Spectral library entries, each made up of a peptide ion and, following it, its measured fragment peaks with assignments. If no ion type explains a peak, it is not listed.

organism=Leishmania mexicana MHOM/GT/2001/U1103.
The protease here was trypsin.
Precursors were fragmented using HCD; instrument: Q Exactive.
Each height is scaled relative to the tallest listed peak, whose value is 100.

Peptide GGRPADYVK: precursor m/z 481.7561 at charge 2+
    243.156 : 2 a3+
    246.180 : 4 y2+
    254.126 : 3 b3-NH3+
    271.151 : 14 b3+
    284.124 : 7 int(PAD)
    409.245 : 2 y3+
    439.238 : 3 b5+
    447.186 : 3 int(PADY)
    537.244 : 1 b6-NH3+
    546.251 : 1 int(PADYV)
    554.268 : 100 b6+
    689.335 : 10 a7+
    692.356 : 1 y6+
    717.331 : 41 b7+
    788.405 : 20 a8+
    816.399 : 6 b8+
Estimated probability: 0.99

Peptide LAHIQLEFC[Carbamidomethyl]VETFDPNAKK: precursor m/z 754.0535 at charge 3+
    200.139 : 8 int(AK)
    212.103 : 25 int(PN)
    213.087 : 5 int(DP)
    221.128 : 8 int(TF-CO)
    223.155 : 5 int(HI-CO)
    242.150 : 6 int(IQ)
    243.133 : 6 int(LE)
    249.123 : 6 int(TF)
    251.150 : 6 int(HI)
    263.103 : 4 int(FD)
    275.208 : 11 y2+
    283.140 : 26 int(PNA)
    304.177 : 6 b3-H2O+
    308.105 : 4 int(FC[Carbamidomethyl])
    322.187 : 49 b3+
    327.131 : 6 int(DPN)
    346.245 : 11 y3+
    379.209 : 6 int(HIQ)
    398.168 : 6 int(DPNA)
    407.276 : 6 a4+
    411.235 : 18 int(PNAK)
    435.271 : 18 b4+
    450.246 : 4 int(AHIQ)
    460.287 : 7 y4+
    468.257 : 4 b8-NH3++
    540.316 : 8 y5-NH3+
    557.340 : 100 y5+
    563.329 : 32 b5+
    648.423 : 4 a6+
    672.367 : 13 y6+
    676.415 : 25 b6+
    777.460 : 5 a7+
    805.456 : 46 b7+
    819.440 : 10 y7+
    920.483 : 19 y8+
    952.523 : 22 b8+
    1031.517 : 7 y9-H2O+
    1049.524 : 17 y9+
    1112.550 : 13 b9+
    1148.599 : 7 y10+
Estimated probability: 0.99

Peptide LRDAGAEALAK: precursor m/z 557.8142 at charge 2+
    200.139 : 6 y2-H2O+
    201.087 : 2 int(AE)
    201.124 : 5 y2-NH3+
    218.150 : 35 y2+
    253.166 : 13 b2-NH3+
    331.232 : 3 y3+
    343.174 : 3 int(RDA)
    357.181 : 3 b7++
    385.219 : 2 b3+
    392.702 : 6 b8++
    402.272 : 6 y4+
    513.276 : 3 b5+
    567.294 : 2 b6-NH3+
    584.314 : 17 b6+
    685.362 : 14 a7+
    713.358 : 89 b7+
    756.399 : 35 a8+
    784.394 : 100 b8+
    869.485 : 62 a9+
    897.480 : 37 b9+
    940.521 : 29 a10+
    968.519 : 16 b10+
Estimated probability: 0.99

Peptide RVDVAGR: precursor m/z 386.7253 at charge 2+
    239.150 : 14 b2-NH3+
    371.204 : 62 b3+
    378.212 : 28 precursor-NH3++
    384.233 : 21 y4-H2O+
    402.245 : 100 y4+
    570.336 : 94 a6+
    598.331 : 35 b6+
    616.343 : 54 y6+
Estimated probability: 0.95

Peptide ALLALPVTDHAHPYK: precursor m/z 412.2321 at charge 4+
    185.129 : 100 b2+
    292.165 : 8 y2-H2O+
    298.212 : 46 b3+
    310.176 : 40 y2+
    324.127 : 12 int(DHA)
    336.130 : 10 int(TDH-H2O)
    341.253 : 8 a4+
    346.163 : 10 int(HAH)
    354.140 : 21 int(TDH)
    369.249 : 24 b4+
    376.696 : 11 y6++
    398.184 : 7 int(HPY)
    407.229 : 79 y3+
    425.175 : 25 int(TDHA)
    461.187 : 13 int(DHAH)
    484.734 : 13 y8++
    526.279 : 22 y4-H2O+
    550.262 : 17 int(PVTDH)
    582.794 : 12 y10++
    615.324 : 14 y5+
    621.298 : 25 int(PVTDHA)
    752.387 : 17 y6+
    867.410 : 11 y7+
    968.458 : 38 y8+
    1067.518 : 11 y9+
    1068.529 : 12 y9+ M+1
    1164.578 : 8 y10+
Estimated probability: 0.99